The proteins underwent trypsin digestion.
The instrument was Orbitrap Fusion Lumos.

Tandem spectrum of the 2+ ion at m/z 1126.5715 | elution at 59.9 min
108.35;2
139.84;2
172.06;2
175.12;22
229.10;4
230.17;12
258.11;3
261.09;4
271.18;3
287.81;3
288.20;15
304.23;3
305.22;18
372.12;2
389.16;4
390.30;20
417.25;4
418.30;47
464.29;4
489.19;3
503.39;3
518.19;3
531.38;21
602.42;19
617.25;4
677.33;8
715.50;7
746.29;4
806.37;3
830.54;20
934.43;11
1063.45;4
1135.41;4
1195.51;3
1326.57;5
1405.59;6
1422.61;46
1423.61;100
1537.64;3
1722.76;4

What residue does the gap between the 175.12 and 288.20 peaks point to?
They sit 113.08 apart, and that matches leucine or isoleucine (L/I) (residue mass 113.08).

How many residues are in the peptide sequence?
The peptide has 16 residues.

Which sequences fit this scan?
[+304.2071]-LLALDPMMEQEMEEIR [very strong, 99%]

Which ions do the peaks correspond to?
y1: 175.12
PM internal: 229.10
EQ internal: 258.11
ME internal: 261.09
y2-NH3: 271.18
y2: 288.20
whole tag: 305.22
a1: 390.30
y3: 417.25
b1: 418.30
a2: 503.39
MEQE internal: 518.19
b2: 531.38
b3: 602.42
y5: 677.33
b4: 715.50
PMMEQE internal: 746.29
y6: 806.37
b5: 830.54
y7: 934.43
y11-NH3: 1405.59
y11: 1422.61
y12: 1537.64

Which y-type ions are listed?
y1, y2, y3, y5, y6, y7, y11 and y12.

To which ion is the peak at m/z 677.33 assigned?
Identity of m/z 677.33: y5 - the last 5 residues (MEEIR), charge 1+.